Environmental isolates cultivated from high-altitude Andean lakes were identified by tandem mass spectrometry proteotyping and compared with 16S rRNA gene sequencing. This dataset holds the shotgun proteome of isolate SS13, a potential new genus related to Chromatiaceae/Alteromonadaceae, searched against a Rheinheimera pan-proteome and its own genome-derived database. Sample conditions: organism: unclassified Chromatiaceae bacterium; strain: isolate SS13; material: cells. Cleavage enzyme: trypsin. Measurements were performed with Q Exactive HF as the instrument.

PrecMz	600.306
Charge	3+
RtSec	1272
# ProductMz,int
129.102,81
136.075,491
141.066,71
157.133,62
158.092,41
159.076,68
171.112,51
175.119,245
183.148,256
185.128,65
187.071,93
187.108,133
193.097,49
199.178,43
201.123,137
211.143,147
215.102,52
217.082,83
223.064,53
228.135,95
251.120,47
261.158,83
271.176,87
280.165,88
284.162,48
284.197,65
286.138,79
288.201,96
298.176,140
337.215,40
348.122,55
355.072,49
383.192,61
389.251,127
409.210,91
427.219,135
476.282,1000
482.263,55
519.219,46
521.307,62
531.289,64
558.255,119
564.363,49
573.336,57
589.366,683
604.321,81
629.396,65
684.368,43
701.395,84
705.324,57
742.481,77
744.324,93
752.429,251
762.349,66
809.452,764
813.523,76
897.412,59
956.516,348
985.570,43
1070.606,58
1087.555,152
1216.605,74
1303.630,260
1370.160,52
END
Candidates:
- ADVPLSEMFGYISTLR (confidence 99%)
Elemental formula: C81H127N19O25S
Monoisotopic mass: 1797.8971 Da
Explained intensity: 75%
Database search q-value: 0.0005
Measured neutral mass: 1797.896 Da
Residues the ladder does not order: A1-D2
Explained peaks:
  175.119 y1 +R
  288.201 y2 +L
  389.251 y3 +T
  476.282 y4 +S
  589.366 y5 +I
  752.429 y6 +Y
  809.452 y7 +G
  956.516 y8 +F
  1087.555 y9 +M
  1216.605 y10 +E
  1303.630 y11 +S
  187.071 b2 +AD
  286.138 b3 +V
  383.192 b4 +P
  158.092 y1-NH3
  271.176 y2-NH3
  159.076 a2
  183.148 int. PL-CO
  187.108 int. DV-CO
  201.123 int. LS
  211.143 int. PL
  215.102 int. DV
  217.082 int. SE
  280.165 int. PLS-H2O
  298.176 int. PLS
  348.122 int. SEM
  427.219 int. PLSE
  558.255 int. PLSEM
  705.324 int. PLSEMF
  136.075 imm. Y